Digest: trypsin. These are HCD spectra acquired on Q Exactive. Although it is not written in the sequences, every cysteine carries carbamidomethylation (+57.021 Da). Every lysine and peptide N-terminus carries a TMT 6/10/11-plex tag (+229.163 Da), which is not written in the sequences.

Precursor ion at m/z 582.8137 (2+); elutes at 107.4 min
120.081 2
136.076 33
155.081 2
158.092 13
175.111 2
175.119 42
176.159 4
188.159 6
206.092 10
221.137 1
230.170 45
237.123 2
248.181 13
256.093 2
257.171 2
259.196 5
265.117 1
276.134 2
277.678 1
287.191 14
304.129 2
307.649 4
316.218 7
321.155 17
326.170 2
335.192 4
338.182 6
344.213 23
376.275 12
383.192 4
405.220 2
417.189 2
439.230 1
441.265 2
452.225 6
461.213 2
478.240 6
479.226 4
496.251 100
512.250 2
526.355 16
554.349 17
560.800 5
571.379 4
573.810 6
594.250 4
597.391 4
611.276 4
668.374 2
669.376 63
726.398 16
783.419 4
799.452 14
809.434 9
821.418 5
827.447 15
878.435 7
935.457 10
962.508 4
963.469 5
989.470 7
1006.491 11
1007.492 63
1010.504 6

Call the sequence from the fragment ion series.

Taking the precursor at m/z 582.8137 with its charge of 2+, we get a neutral mass of 1163.613 Da.

The y-ion series, read from the C-terminus, with a start of 19.018 (water plus a proton):
y1 175.119: +156.101 = R
y2 338.182: +163.063 = Y
y3 439.230: +101.048 = T
y4 496.251: +57.021 = G
y5 611.276: +115.025 = D
y7 821.418: +210.142 = a gap, perhaps L/I + P
y8 878.435: +57.017 = G
Subtracting the last y ion from MH+: 286.19 = G with the terminal +229.16

The b-ion series, read from the N-terminus, with a start of 1.007 (one proton):
b1 287.191: +286.184 = G with the terminal +229.16
b2 344.213: +57.022 = G
b3 441.265: +97.052 = P
b4 554.349: +113.084 = L/I
b5 669.376: +115.027 = D
b6 726.398: +57.022 = G
b7 827.447: +101.049 = T
The gap from the last b ion to the whole peptide (MH+, less water) is 319.16, which corresponds to a gap, perhaps R + Y

The matched sequence, GGPLDGTYR, has a theoretical mass of 1163.614 Da. Caveat: nothing in these steps tells L from I.

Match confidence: secure, 99%
Peaks accounted for: y4 496.251, b5 669.376, intact tag 230.170, y1 175.119, immonium Y 136.076, b2 344.213, y2-NH3 321.155, b4 554.349, a4 526.355, b6 726.398, b7 827.447, a7 799.452, b1 287.191, y1-NH3 158.092, b7-H2O 809.434, y8 878.435, a2 316.218, precursor-H2O++ 573.810, y4-H2O 478.240, y2 338.182, y7 821.418, a1 259.196, y5-NH3 594.250, y4-NH3 479.226, y5 611.276, internal GPLD 383.192, internal TY-CO 237.123, b3 441.265, internal PLD 326.170, internal GP 155.081, y3 439.230, internal TY 265.117